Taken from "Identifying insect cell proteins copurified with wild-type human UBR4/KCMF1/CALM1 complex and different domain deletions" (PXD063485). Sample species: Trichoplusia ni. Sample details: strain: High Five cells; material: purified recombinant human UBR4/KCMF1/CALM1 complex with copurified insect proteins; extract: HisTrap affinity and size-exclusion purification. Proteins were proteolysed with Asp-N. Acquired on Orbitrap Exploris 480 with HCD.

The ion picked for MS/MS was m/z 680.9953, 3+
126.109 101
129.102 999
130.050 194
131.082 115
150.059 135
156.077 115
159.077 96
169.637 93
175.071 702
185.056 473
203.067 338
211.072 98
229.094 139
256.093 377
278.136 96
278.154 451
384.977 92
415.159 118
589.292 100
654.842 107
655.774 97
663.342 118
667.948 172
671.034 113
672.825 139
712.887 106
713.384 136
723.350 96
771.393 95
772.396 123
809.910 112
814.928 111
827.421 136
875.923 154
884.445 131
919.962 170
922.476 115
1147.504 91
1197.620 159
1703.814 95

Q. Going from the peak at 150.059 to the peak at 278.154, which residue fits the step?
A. Observed 128.095, residue mass 128.095, matched to lysine (K).

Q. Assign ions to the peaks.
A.
- 150.059: y1 +M
- 278.154: y2 +K
- 922.476: y8
- 1197.620: y10 +FK
- 663.342: y11^2 +Q
- 712.887: y12^2 +V
- 827.421: y14^2 +ND
- 884.445: y15^2 +N
- 919.962: y16^2 +A
- 203.067: b2 +DS
- 654.842: y11-NH3^2
- 875.923: y15-NH3^2
- 185.056: b2-H2O
- 256.093: b3-H2O
- 175.071: a2
- 131.082: internal SA-CO
- 159.077: internal SA
- 229.094: internal NN
- 415.159: internal ANND
- 713.384: y12^2 13C

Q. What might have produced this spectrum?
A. DSANNDVQFKNDSKSIKM (0.99)

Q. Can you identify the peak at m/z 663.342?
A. The identity of the m/z 663.342 peak is y11^2: the last 11 residues (QFKNDSKSIKM), charge 2+.

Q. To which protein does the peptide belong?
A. Kinesin-like protein KIF20B isoform X1 (LOC113499871, A0A7E5W7P1), residues 756 to 773.

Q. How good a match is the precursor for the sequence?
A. Using the theoretical m/z of 680.9933, one obtains an error of +2.9 ppm.